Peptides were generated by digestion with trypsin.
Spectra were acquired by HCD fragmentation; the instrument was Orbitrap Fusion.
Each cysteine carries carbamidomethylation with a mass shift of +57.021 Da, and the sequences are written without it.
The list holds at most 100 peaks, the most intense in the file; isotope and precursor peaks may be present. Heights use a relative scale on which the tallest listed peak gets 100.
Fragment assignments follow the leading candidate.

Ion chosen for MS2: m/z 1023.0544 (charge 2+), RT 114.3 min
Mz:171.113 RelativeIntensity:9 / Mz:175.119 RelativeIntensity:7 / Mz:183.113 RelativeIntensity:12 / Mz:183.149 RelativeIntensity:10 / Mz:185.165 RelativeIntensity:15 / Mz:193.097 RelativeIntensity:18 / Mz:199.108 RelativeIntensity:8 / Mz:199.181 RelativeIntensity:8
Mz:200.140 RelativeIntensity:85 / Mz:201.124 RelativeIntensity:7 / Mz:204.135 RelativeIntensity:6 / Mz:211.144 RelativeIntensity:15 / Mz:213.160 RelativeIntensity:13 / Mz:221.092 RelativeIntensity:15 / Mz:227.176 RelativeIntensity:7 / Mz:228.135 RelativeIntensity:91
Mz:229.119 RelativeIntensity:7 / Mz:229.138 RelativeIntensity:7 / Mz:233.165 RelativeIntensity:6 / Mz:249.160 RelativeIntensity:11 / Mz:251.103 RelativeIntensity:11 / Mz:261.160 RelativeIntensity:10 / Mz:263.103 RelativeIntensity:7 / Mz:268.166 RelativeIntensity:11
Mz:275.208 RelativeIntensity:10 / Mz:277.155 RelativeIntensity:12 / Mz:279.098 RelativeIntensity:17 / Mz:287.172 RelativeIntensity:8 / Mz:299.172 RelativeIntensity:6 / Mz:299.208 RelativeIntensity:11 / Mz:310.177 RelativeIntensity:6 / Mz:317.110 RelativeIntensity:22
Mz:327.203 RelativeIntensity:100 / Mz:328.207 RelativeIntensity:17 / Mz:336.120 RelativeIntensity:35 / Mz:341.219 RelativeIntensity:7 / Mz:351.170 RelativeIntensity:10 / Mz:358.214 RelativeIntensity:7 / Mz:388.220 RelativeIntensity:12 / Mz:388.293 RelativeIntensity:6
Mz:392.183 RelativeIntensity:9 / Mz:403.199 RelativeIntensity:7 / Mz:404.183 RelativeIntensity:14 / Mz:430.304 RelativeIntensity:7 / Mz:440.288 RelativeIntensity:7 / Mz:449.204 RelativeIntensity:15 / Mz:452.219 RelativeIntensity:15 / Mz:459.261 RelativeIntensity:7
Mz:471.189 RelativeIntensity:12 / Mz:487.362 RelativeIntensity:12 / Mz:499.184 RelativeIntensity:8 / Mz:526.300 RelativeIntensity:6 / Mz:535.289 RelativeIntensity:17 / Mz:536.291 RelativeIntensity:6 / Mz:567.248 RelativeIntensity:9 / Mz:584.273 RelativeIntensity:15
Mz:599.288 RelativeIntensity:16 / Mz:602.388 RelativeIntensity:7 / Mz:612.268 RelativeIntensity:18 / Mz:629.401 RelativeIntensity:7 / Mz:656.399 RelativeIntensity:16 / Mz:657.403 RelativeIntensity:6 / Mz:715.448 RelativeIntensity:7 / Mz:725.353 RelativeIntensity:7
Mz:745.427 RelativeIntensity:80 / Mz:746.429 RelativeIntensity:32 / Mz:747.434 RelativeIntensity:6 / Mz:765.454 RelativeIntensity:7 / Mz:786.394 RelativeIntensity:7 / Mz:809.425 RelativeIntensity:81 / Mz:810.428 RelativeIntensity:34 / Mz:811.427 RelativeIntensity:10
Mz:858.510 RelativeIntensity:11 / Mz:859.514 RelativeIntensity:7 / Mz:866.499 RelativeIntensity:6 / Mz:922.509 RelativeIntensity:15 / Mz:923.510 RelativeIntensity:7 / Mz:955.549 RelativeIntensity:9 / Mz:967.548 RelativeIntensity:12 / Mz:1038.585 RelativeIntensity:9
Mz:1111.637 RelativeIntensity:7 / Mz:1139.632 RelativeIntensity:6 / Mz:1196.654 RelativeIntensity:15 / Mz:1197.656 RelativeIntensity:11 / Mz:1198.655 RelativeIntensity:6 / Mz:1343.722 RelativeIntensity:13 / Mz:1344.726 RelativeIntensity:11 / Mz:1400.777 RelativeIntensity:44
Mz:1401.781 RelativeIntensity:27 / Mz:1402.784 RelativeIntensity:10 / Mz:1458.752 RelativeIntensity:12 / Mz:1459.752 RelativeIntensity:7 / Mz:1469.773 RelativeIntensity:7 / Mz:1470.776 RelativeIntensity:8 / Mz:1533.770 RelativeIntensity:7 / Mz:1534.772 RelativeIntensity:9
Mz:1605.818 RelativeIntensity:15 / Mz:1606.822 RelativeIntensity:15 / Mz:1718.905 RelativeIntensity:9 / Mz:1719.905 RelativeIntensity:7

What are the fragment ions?
- 275.208: y2+ +KK
- 388.293: y3+ +L
- 487.362: y4+ +V
- 602.388: y5+ +D
- 765.454: y6+ +Y
- 866.499: y7+ +T
- 967.548: y8+ +T
- 1038.585: y9+ +A
- 1139.632: y10+ +T
- 1196.654: y11+ +G
- 1343.722: y12+ +F
- 1458.752: y13+ +D
- 1605.818: y14+ +F
- 1718.905: y15+ +I
- 228.135: b2+ +NL
- 327.203: b3+ +V
- 440.288: b4+ +I
- 310.177: b3-NH3+
- 200.140: a2+
- 299.208: a3+
- 229.138: b2+ iso1
- 328.207: b3+ iso1
- 1197.656: y11+ iso1
- 1198.655: y11+ iso2
- 1344.726: y12+ iso1
- 1459.752: y13+ iso1
- 1606.822: y14+ iso1
- 1719.905: y15+ iso1

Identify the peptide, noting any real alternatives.
NLVIFDFGTATTYDVLKK (very high, 99%)

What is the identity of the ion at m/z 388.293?
m/z 388.293 is labelled y3+, which refers to the last 3 residues (LKK), charge 1+.

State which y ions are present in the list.
y2, y3, y4, y5, y6, y7, y8, y9, y10, y11, y12, y13, y14 and y15.